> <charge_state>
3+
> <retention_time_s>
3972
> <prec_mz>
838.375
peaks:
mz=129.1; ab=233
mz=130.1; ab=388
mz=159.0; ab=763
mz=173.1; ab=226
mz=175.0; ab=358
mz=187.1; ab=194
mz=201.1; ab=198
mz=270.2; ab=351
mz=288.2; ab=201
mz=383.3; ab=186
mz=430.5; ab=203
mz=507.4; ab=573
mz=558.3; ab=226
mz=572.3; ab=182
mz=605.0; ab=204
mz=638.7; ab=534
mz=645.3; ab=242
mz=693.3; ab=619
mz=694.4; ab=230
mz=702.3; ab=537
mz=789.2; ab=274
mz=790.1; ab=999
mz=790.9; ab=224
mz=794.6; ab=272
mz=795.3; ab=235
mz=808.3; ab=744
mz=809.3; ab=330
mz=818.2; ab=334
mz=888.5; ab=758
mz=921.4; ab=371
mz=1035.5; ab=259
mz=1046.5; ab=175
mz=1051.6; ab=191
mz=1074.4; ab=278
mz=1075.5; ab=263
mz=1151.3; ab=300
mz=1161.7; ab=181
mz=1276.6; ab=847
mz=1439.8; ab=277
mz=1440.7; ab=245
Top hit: SRSNISGWWSSDDNLDGEGGAFR
Probability: 0.98
PTMs: none
Formula: C106H153N33O39
Calculated monoisotopic mass: 2512.1003 Da
Share of listed intensity explained: 50%
Bond coverage: 11 of 22
Protein match: Disks large-associated protein 4 (Dlgap4, B1AZP2)
Measured neutral mass: 2512.103 Da
Peaks accounted for: 159.0 immonium W, 888.5 b8, 808.3 y8, 693.3 y7, 507.4 y5, 702.3 b7, 921.4 y9, 175.0 y1, 809.3 y8 13C, 1074.4 b9, 1439.8 y14, 1035.5 y10, 1440.7 y14 13C, 645.3 b6, 694.4 y7 13C, 558.3 b5, 1161.7 b10 or b22-NH3^2, 1046.5 a9

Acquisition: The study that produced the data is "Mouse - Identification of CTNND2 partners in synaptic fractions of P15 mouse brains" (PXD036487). The sample analysed here came from Mus musculus. The sample: strain: Swiss; material: brain synaptic membrane fraction; time: postnatal day 15. Cleaved with trypsin. Mass spectrometer Orbitrap Fusion, fragmentation HCD. Fragments were measured at unit resolution, so match them within 0.5 m/z.